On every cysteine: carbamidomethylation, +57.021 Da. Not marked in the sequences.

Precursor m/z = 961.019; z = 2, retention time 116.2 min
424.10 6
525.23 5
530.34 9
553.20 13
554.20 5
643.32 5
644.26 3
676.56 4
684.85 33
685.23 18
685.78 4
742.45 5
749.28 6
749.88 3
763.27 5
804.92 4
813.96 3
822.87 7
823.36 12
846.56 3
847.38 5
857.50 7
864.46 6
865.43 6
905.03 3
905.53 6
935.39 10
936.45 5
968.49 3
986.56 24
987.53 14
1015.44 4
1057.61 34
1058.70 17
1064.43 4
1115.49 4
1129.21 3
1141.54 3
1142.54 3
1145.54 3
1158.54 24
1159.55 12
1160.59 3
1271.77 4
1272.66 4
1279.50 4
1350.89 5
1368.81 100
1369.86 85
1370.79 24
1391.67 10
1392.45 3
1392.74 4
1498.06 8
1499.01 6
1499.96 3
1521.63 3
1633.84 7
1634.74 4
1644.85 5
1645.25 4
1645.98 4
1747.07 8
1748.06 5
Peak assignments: 424.10 is b3, 525.23 is a4, 530.34 is y4, 553.20 is b4, 554.20 is b4 M+1, 643.32 is y5, 684.85 is y12++, 742.45 is y6, 763.27 is b6, 823.36 is y14++, 846.56 is b7-H2O, 847.38 is b7-NH3, 857.50 is y7, 864.46 is b7, 935.39 is b8, 936.45 is b8 M+1, 968.49 is y8-H2O, 986.56 is y8, 987.53 is y8 M+1, 1057.61 is y9, 1058.70 is y9 M+1, 1064.43 is b9, 1141.54 is y10-NH3, 1158.54 is y10, 1159.55 is y10 M+1, 1271.77 is y11, 1350.89 is y12-H2O, 1368.81 is y12, 1369.86 is y12 M+1, 1391.67 is b12, 1633.84 is b14, 1634.74 is b14 M+1, 1644.85 is y14, 1747.07 is b15, 1748.06 is b15 M+1
Interpretation: LYFEPLTAEDVIEILR (prob. 0.99)
Elemental formula: C90H141N19O27; Calculated mass: 1920.0244 Da; Matched intensity: 76%; Cleavages seen: 13 of 15; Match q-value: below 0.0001; Residues the ladder does not order: L1-Y2, E13-I14

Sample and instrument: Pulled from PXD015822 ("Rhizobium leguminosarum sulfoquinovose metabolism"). The sample derives from Rhizobium cf. leguminosarum. Sample details: material: whole cell lysate; treatment: sulfoquinovose. Peptides were generated by digestion with trypsin. Measured on LTQ Orbitrap Elite (CID). Fragment m/z values are accurate only to about 0.5.